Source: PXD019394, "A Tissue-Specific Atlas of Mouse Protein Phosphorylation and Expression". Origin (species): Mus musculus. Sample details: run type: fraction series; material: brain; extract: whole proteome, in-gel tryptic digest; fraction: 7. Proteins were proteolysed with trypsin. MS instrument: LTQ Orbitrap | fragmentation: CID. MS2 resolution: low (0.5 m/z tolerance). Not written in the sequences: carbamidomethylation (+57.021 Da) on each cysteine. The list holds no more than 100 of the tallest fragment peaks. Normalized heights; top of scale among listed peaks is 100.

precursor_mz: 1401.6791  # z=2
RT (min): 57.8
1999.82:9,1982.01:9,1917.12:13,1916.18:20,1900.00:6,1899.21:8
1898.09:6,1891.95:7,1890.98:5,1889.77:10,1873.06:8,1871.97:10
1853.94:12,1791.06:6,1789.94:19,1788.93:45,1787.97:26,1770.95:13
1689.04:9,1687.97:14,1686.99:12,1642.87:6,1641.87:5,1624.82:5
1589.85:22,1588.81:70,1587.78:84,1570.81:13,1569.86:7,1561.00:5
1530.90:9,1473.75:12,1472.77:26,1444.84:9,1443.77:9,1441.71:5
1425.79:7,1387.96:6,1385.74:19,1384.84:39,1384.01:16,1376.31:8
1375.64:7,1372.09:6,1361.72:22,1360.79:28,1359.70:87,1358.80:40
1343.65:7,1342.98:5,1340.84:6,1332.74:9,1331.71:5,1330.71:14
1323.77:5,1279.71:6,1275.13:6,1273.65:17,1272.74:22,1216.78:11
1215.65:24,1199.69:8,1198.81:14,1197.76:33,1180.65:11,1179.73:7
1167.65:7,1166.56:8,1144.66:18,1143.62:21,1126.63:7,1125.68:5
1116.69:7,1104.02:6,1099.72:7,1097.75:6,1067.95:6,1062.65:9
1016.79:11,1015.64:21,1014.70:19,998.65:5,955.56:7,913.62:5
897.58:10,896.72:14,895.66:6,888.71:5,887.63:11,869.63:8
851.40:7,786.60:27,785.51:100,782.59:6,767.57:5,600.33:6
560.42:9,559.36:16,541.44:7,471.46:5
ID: LEEVESSLQTVDLSEETQPEPTDVK [confident]
Theoretical neutral mass: 2801.3342 Da; Explained intensity: 67%; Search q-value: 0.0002; Protein match: Breast carcinoma-amplified sequence 1 homolog (Bcas1, Q80YN3); Protein positions: 450-474
Marked peaks: 471.46 is b4, 541.44 is y5-18, 559.36 is y5, 600.33 is b5, 767.57 is y7-18, 785.51 is y7, 786.60 is y7+i, 869.63 is b8-18, 887.63 is b8, 888.71 is b8+i, 913.62 is y8, 998.65 is b9-17, 1014.70 is y9, 1015.64 is b9, 1016.79 is b9+i, 1099.72 is b10-17, 1116.69 is b10, 1125.68 is y10-18, 1126.63 is y10-17, 1143.62 is y10, 1144.66 is y10+i, 1166.56 is y21^2, 1197.76 is b11-18, 1198.81 is b11-18+i, 1215.65 is b11, 1216.78 is b11+i, 1272.74 is y11, 1273.65 is y11+i, 1330.71 is b12, 1331.71 is b12+i, 1359.70 is y12, 1360.79 is y12+i, 1425.79 is b13-18, 1443.77 is b13, 1444.84 is b13+i, 1472.77 is y13, 1473.75 is y13+i, 1530.90 is b14, 1569.86 is y14-18, 1570.81 is y14-17, 1587.78 is y14, 1588.81 is y14+i, 1641.87 is b15-18, 1642.87 is b15-17, 1686.99 is y15, 1687.97 is y15+i, 1770.95 is b16-18 or y16-17, 1787.97 is y16, 1788.93 is b16, 1789.94 is b16+i, 1871.97 is b17-18, 1898.09 is y17-18